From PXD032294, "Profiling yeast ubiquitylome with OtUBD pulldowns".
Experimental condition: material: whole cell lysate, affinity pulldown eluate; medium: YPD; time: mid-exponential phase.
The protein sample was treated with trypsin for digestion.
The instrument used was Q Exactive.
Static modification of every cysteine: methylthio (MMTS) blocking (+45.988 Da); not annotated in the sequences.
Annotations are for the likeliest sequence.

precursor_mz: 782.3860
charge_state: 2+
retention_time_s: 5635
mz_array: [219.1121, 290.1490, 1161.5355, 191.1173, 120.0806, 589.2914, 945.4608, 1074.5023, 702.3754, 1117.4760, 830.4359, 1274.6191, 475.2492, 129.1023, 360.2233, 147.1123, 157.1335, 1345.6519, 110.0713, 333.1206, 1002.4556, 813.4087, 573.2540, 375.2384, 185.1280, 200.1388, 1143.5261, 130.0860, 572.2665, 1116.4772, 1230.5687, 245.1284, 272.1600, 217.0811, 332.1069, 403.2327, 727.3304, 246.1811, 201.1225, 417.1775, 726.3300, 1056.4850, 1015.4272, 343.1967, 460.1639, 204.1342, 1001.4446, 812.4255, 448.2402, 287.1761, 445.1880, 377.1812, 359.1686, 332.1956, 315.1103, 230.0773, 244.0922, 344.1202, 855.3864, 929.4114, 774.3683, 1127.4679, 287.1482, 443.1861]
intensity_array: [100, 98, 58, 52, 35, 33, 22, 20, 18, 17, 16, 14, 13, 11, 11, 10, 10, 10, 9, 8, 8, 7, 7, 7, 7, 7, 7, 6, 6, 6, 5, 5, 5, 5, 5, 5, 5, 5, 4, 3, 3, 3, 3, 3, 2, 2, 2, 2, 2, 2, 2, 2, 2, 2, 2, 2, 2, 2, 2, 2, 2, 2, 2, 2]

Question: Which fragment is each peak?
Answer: 120.0806 = imm(F); 129.1023 = y1-H2O; 130.0860 = y1-NH3; 147.1123 = y1; 157.1335 = int. AL-CO; 185.1280 = int. AL; 191.1173 = a2; 201.1225 = int. LS; 217.0811 = int. SE; 219.1121 = b2; 230.0773 = int. ND; 244.0922 = int. DQ; 246.1811 = y2; 272.1600 = int. ALS; 290.1490 = b3; 332.1069 = int. SED; 332.1956 = int. FAL; 343.1967 = y3-NH3; 344.1202 = int. NDN; 360.2233 = y3; 375.2384 = a4; 403.2327 = b4; 443.1861 = int. NDNV; 445.1880 = int. LSED; 460.1639 = int. SEDQ; 475.2492 = y4; 572.2665 = y5-NH3; 589.2914 = y5; 702.3754 = y6; 812.4255 = y7-H2O; 813.4087 = y7-NH3; 830.4359 = y7; 945.4608 = y8; 1056.4850 = y9-H2O; 1074.5023 = y9; 1143.5261 = y10-H2O; 1161.5355 = y10; 1274.6191 = y11; 1345.6519 = y12

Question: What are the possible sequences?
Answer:
#1 AFALSEDQINDNVK (0.99)

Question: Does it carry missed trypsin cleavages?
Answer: Count: 0.